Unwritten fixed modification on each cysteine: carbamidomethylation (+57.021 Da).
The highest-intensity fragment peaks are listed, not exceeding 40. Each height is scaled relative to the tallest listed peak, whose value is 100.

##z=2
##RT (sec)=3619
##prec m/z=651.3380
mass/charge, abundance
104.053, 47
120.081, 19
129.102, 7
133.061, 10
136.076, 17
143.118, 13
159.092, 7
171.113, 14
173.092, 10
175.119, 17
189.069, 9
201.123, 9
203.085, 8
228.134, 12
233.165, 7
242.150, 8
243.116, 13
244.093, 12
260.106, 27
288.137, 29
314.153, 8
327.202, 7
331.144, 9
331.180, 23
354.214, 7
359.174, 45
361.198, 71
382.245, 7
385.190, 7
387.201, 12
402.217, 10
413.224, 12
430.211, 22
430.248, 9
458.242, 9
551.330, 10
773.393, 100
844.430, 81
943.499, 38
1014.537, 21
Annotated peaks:
175.119: y1 +R
361.198: y2 +W
773.393: y6
387.201: y6++
844.430: y7 +A
943.499: y8 +V
1014.537: y9 +A
288.137: b3 +VGM
359.174: b4 +A
458.242: b5 +V
129.102: a2
331.180: a4
430.248: a5
143.118: internal AV-CO
171.113: internal AV
189.069: internal GM
201.123: internal VT
203.085: internal MA
242.150: internal AVA
260.106: internal GMA
104.053: immonium M
159.092: immonium W
ID: VGMAVAPVTDWR
ID confidence: 99%
PTMs: none
Elemental formula: C58H92N16O16S
Calculated mass: 1300.6598 Da
Intensity explained: 75%
Cleavages seen: 6 of 11
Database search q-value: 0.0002
Measured neutral mass: 1300.661 Da
Order not fixed by the main ion series: V1-M3, P7-D10

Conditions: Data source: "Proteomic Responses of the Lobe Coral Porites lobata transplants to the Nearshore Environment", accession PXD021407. The sample under study is from Porites lobata. Sample conditions: material: coral fragment; extract: host S9 post-mitochondrial protein fraction, tryptic digest. Proteolysis: trypsin. The spectra come from Q Exactive, and fragmentation was by HCD.